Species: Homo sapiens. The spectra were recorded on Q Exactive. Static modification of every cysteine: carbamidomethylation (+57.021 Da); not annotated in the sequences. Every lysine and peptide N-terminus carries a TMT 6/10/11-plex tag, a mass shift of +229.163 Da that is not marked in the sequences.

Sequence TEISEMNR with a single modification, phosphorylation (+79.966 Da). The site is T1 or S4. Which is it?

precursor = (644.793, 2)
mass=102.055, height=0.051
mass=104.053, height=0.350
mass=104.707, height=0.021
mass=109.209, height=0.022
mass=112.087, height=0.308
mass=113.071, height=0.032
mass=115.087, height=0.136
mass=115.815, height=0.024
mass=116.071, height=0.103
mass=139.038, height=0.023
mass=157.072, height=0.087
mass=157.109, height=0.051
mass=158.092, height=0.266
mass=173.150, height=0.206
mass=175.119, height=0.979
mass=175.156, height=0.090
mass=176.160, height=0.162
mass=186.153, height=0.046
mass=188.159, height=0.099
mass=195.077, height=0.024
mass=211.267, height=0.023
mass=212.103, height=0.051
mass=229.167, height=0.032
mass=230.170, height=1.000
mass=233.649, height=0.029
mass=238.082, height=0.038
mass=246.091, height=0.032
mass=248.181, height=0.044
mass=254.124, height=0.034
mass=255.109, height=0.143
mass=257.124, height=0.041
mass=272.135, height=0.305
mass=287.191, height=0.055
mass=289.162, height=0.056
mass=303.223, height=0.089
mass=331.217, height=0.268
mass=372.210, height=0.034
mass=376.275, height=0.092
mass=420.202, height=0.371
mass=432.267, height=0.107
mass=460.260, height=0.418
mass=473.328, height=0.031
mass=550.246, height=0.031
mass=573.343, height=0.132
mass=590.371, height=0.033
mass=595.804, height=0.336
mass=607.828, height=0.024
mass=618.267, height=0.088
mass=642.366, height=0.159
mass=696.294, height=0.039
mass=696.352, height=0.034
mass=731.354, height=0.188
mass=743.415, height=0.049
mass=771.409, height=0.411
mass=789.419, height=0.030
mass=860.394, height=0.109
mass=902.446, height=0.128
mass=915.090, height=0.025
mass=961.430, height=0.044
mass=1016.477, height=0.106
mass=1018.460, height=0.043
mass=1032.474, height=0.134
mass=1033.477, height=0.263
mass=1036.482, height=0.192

Site = S4; peptide = TEIS[+79.9663]EMNR. b1 at 331.217, b2 at 460.260 and b3 at 573.343: consistent with S4, not with T1.

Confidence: very high
Identified fragments: 102.06 immonium E | 104.05 immonium M | 112.09 immonium R-NH3 | 157.11 y1-H2O | 158.09 y1-NH3 | 175.12 y1 | 230.17 whole tag | 246.09 MN internal | 272.14 y2-NH3 | 289.16 y2 | 303.22 a1 | 331.22 b1 | 420.20 y3 | 432.27 a2 | 460.26 b2 | 573.34 b3 | 595.80 parent-H3PO4++ | 618.27 y5-H3PO4 | 642.37 b4-H3PO4 | 731.35 y6-H3PO4 | 771.41 b5-H3PO4 | 860.39 y7-H3PO4 | 902.45 b6-H3PO4